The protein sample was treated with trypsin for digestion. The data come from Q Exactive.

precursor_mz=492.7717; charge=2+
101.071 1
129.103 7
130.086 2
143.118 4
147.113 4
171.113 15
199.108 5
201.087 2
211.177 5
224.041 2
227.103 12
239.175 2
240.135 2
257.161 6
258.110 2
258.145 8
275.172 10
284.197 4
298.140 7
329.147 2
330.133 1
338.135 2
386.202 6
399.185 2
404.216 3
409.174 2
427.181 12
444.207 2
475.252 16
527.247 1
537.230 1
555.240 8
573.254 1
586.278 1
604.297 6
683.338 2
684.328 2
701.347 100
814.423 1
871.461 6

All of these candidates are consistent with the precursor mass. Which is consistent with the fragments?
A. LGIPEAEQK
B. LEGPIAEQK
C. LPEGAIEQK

(A)
Ion matches (b and y): 9 for A, 5 for B and 4 for C.

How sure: 99%
Assignments:
147.113: y(1)
275.172: y(2)
404.216: y(3)
475.252: y(4)
604.297: y(5)
701.347: y(6)
871.461: y(8)
171.113: b(2)
284.197: b(3)
129.103: y(1)-H2O
130.086: y(1)-NH3
257.161: y(2)-H2O
258.145: y(2)-NH3
386.202: y(3)-H2O
586.278: y(5)-H2O
683.338: y(6)-H2O
684.328: y(6)-NH3
143.118: a(2)
199.108: internal-PE-CO
201.087: internal-EA
227.103: internal-PE
258.110: internal-EQ
298.140: internal-PEA
329.147: internal-AEQ
330.133: internal-EAE
427.181: internal-PEAE
555.240: internal-PEAEQ
101.071: Q immonium